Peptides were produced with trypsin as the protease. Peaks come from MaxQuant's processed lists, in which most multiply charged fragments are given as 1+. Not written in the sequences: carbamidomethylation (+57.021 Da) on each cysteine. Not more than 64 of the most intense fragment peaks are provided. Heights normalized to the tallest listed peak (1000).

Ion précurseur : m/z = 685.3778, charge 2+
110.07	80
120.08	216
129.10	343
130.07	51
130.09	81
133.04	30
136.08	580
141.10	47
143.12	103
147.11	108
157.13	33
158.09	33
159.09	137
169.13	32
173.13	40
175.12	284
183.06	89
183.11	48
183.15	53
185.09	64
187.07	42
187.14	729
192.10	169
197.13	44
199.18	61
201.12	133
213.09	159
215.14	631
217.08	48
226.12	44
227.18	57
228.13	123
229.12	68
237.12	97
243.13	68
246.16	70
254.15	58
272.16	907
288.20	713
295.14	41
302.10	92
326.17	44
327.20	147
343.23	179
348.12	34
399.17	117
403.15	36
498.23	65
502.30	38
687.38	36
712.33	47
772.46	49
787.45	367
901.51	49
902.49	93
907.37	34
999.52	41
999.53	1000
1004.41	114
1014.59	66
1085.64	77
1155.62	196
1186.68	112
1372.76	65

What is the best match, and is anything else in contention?
TLGVPDWVVDLR 99%

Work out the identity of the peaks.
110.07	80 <?>
120.08	216 <?>
129.10	343 <?>
130.07	51 <?>
130.09	81 <?>
133.04	30 <?>
136.08	580 <?>
141.10	47 <?>
143.12	103 <?>
147.11	108 <?>
157.13	33 <?>
158.09	33 <y1-NH3>
159.09	137 <immonium W>
169.13	32 <?>
173.13	40 <?>
175.12	284 <y1>
183.06	89 <?>
183.11	48 <?>
183.15	53 <?>
185.09	64 <internal-PD-CO>
187.07	42 <?>
187.14	729 <a2>
192.10	169 <?>
197.13	44 <b2-H2O>
199.18	61 <?>
201.12	133 <internal-DL-CO>
213.09	159 <internal-PD>
215.14	631 <b2>
217.08	48 <?>
226.12	44 <?>
227.18	57 <?>
228.13	123 <?>
229.12	68 <internal-DL>
237.12	97 <?>
243.13	68 <?>
246.16	70 <?>
254.15	58 <b3-H2O>
272.16	907 <b3>
288.20	713 <y2>
295.14	41 <?>
302.10	92 <?>
326.17	44 <?>
327.20	147 <?>
343.23	179 <?>
348.12	34 <?>
399.17	117 <internal-PDW>
403.15	36 <?>
498.23	65 <internal-VPDW>
502.30	38 <y4>
687.38	36 <?>
712.33	47 <internal-PDWVVD>
772.46	49 <?>
787.45	367 <y6>
901.51	49 <?>
902.49	93 <?>
907.37	34 <?>
999.52	41 <?>
999.53	1000 <y8>
1004.41	114 <?>
1014.59	66 <?>
1085.64	77 <?>
1155.62	196 <y10>
1186.68	112 <?>
1372.76	65 <?>

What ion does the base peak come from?
That's y8 at m/z 999.53, in other words the last 8 residues (PDWVVDLR), charge 1+.

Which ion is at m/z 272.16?
Ion: b3. m/z: 272.16. Corresponds to the first 3 residues (TLG), charge 1+.